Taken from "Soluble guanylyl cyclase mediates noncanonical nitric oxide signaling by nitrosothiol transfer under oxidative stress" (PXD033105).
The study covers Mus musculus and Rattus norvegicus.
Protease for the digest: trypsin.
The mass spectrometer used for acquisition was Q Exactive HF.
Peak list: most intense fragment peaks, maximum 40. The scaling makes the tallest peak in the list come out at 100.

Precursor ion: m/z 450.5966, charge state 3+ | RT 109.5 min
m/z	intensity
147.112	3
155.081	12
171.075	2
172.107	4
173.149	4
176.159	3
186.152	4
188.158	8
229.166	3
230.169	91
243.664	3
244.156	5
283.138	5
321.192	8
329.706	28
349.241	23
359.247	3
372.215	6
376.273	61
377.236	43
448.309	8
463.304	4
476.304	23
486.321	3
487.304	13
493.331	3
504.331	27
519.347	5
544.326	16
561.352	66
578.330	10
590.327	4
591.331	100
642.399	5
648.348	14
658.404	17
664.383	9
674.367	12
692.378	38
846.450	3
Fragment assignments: b3 591.331 | intact tag 230.169 | y3 561.352 | y1 376.273 | b1 377.236 | b4 692.378 | y4++ 329.706 | y2 504.331 | b2 476.304 | a1 349.241 | y4 658.404 | y3-NH3 544.326 | y2-NH3 487.304 | PG internal 155.081 | b4-H2O 674.367 | a4 664.383 | a2 448.309 | y4-NH3++ 321.192 | y2-NH3++ 244.156 | PGQ internal 283.138 | y2-H2O 486.321 | b6 846.450 | y1-NH3 359.247
Candidate: [TMT6plex]-FVDTPGQK[TMT6plex]
Confidence: secure
Theoretical neutral mass: 1348.7756 Da
Precursor error: -5.7 ppm
Intensity explained: 88%
Bond coverage: 7 of 7
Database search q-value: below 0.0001
Measured neutral mass: 1348.768 Da